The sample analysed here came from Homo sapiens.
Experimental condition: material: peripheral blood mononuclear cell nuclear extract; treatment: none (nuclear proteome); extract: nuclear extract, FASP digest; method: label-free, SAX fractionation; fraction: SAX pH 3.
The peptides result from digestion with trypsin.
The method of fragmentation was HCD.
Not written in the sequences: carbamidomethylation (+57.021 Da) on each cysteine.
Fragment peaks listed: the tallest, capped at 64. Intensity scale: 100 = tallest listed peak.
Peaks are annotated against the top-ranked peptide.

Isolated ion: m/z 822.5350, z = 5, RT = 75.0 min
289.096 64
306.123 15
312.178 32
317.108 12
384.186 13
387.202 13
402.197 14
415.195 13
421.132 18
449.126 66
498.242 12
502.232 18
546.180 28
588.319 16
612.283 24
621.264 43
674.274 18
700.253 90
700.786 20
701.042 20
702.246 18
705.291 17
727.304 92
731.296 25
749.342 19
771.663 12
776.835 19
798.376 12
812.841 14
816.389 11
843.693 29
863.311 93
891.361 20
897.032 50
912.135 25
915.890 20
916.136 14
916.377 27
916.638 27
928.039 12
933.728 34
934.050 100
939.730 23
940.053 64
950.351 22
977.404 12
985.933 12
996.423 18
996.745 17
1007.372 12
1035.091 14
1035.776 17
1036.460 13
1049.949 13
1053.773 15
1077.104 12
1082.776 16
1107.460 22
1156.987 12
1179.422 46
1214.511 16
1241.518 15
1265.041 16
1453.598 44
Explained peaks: {"863.311": "b8", "727.304": "y12²⁺", "700.253": "b7", "449.126": "b4", "289.096": "b3", "897.032": "y22³⁺", "1179.422": "b12", "1453.598": "y12", "621.264": "y10²⁺", "312.178": "y2", "843.693": "y21³⁺", "546.180": "b5", "612.283": "y5", "939.730": "y23³⁺", "950.351": "b9", "1107.460": "y18²⁺", "776.835": "y13²⁺", "749.342": "y6", "502.232": "internal-PPGYS", "421.132": "a4", "996.423": "y25³⁺", "1265.041": "y21²⁺", "1214.511": "y20²⁺", "1082.776": "y28³⁺", "1241.518": "y10", "1053.773": "y27³⁺", "1049.949": "y17²⁺", "415.195": "internal-PPGY", "1156.987": "y19²⁺", "977.404": "y24³⁺", "1007.372": "b10", "317.108": "internal-SGN(deam)G", "498.242": "y4", "771.663": "y19³⁺"}
Assignment: CGACPPGYSGN(deam)GIQCTDVDECKEVPDACFNHNGEHR
Estimated confidence: 0.95
Chemical formula: C165H246N52O62S5
Precursor error: +2.1 ppm
Share of listed intensity explained: 61%
Cleavages seen: 23 of 35
Protein: Thrombospondin-1 (THBS1, P07996)
Residues: 572-607
Organism: Homo sapiens
Neutral mass: 4107.639 Da